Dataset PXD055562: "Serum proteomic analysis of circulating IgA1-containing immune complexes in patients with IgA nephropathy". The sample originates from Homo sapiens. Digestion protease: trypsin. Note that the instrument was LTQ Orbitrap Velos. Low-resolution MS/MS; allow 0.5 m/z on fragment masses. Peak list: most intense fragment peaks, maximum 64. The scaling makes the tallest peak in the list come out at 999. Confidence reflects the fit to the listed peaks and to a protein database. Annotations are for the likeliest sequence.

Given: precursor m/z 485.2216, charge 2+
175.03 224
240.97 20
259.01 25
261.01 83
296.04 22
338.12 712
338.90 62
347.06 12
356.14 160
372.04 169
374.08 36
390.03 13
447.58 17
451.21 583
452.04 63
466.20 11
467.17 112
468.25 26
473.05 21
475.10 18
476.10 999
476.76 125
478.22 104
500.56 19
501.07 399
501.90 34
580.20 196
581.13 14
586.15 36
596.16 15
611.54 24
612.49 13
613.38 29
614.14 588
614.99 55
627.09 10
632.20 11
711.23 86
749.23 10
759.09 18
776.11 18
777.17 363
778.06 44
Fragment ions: [(175.03, "y1 +R"), (338.12, "y2 +Y"), (451.21, "y3 +L"), (580.20, "y4 +E"), (711.23, "y5 +M"), (356.14, "y5++"), (259.01, "b2 +EE"), (632.20, "b5 +MEL"), (372.04, "b3-H2O"), (501.07, "b4-H2O"), (614.14, "b5-H2O"), (777.17, "b6-H2O"), (476.10, "parent-H2O++"), (452.04, "y3 M+1"), (501.90, "b4-H2O M+1"), (581.13, "y4 M+1"), (614.99, "b5-H2O M+1"), (778.06, "b6-H2O M+1")]
Proposed sequence: EEMELYR (99%)
Modifications: none; Theoretical neutral mass: 968.4273 Da; Precursor error: +1.4 ppm; Explained intensity: 84%; Bonds covered: 5 of 6; From protein: Apolipoprotein A-I (APOA1, P02647); Protein positions: 134-140; Species: Homo sapiens; Peptide ends: one end was not made by the enzyme